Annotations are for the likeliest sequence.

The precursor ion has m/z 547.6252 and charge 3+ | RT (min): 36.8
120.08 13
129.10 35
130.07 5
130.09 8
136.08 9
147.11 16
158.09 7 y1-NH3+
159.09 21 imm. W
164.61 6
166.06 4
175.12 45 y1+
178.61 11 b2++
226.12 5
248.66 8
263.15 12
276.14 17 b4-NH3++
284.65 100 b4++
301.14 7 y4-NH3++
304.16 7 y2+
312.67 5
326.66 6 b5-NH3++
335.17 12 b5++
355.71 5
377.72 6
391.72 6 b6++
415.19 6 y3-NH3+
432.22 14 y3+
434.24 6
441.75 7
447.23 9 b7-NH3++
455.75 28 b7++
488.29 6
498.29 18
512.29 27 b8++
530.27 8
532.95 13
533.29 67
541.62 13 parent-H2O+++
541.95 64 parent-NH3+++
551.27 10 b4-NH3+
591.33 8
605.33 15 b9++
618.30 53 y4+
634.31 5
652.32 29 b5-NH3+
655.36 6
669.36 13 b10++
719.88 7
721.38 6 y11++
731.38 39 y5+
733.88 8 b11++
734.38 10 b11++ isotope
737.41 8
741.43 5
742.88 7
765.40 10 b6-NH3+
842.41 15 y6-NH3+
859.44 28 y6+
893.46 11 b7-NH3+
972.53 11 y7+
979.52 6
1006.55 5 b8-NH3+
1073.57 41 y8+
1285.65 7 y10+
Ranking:
1. (carb)-RRPDTLQLWQER | 0.99
Mods: carbamylation on the N-terminus; Mass error: -0.3 ppm; Share of listed intensity explained: 70%; Bond coverage: 10 of 11; Protein: Leucine-rich repeat and calponin homology domain-containing protein 4 (LRCH4, O75427); Observed mass: 1639.854 Da

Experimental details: The sample was taken from Homo sapiens. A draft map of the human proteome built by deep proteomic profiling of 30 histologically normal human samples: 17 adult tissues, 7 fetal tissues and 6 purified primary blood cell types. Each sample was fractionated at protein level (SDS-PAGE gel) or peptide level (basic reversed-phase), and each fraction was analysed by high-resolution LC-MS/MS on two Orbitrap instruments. The proteins had been digested by trypsin. Note that fragmentation was by HCD.